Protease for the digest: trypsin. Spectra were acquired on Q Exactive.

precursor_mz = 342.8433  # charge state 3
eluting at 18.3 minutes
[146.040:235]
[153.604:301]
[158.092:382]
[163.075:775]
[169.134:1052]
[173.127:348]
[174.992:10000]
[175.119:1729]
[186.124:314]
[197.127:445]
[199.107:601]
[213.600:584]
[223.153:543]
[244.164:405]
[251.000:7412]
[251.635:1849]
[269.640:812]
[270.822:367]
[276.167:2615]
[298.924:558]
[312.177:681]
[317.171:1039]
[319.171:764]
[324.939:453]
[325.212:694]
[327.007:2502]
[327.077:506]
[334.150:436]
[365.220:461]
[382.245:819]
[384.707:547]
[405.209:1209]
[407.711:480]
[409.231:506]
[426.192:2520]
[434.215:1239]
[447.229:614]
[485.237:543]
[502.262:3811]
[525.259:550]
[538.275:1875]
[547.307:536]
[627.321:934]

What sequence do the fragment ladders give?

Charge 3+ and m/z 342.8433 put the neutral mass of the precursor at 1025.508 Da.

y series, C-terminal residue first, counted from water plus a proton (19.018):
y1 175.119: +156.101 = R
y2 276.167: +101.048 = T
y3 405.209: +129.042 = E
y4 502.262: +97.053 = P
Taking the last y ion from MH+ leaves 524.25 = a gap of unknown composition

b series, read from the N-terminus, beginning at a proton (1.007):
b(n) 426.192: +425.185 = a gap of unknown composition
b(n) 525.259: +99.067 = V

These singly charged ions give only part of the sequence: <gap 425.185>VPETR.

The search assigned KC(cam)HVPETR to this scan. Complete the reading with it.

KC(cam)H accounts for the 425.185 gap (calc. 425.185).
The whole peptide comes to 1025.508 Da, against 1025.508 measured.

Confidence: 99%
Peaks accounted for: 158.092 y1-NH3; 175.119 y1; 213.600 b3²⁺; 251.635 y4²⁺; 276.167 y2; 405.209 y3; 426.192 b3; 485.237 y4-NH3; 502.262 y4; 525.259 b4